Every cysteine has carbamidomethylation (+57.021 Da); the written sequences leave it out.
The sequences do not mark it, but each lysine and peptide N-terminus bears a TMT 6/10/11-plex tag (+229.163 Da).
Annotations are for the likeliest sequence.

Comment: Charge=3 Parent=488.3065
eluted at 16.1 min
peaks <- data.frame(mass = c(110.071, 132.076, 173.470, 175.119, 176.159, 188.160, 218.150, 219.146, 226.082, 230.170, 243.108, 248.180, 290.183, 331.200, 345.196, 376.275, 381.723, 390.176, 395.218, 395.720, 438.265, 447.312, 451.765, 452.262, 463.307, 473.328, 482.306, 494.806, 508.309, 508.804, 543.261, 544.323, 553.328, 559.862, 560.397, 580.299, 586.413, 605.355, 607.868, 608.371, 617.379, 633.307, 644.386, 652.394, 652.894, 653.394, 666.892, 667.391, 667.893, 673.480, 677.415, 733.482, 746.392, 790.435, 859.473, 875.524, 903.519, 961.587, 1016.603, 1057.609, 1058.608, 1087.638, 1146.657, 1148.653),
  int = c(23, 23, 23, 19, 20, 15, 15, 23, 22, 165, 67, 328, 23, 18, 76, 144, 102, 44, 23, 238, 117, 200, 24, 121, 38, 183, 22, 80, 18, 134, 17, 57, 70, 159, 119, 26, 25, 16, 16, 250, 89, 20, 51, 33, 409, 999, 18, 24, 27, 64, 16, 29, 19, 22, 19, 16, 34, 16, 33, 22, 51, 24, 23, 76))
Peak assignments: 395.720 (b4 2+), 447.312 (y2), 230.170 (whole tag), 376.275 (y1), 508.804 (b6 2+), 452.262 (b5 2+), 560.397 (y3), 673.480 (y4), 544.323 (b7 2+), 903.519 (b5), 1016.603 (b6), 1087.638 (b7), 790.435 (b4), 482.306 (precursor-H2O 3+), 331.200 (b3 2+), 875.524 (a5)
Peptide candidates:
#1 RFQELIAK [95%]
Mods: only the fixed ones | Elemental formula: C62[13C]8H117N15[15N]2O16 | Calculated mass: 1461.9073 Da | Explained intensity: 27% | Bond coverage: 5 of 7 | Protein: Prefoldin subunit 3 (CTHT_0016360, G0S287) | Location: 46-53 | Order not fixed by the main ion series: R1-Q3

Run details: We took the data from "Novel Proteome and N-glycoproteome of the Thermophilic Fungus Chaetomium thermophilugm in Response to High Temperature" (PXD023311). The sample originates from Thermochaetoides thermophila. The sample: strain: CGMCC 3.17990; material: mycelium; medium: CCM medium; time: 3 days growth; temperature: 30, 50 and 55 °C mixed in one TMT set; fraction: 7. Proteins were proteolysed with trypsin. The peptide ions were fragmented by HCD; the mass spectrometer was Q Exactive Plus.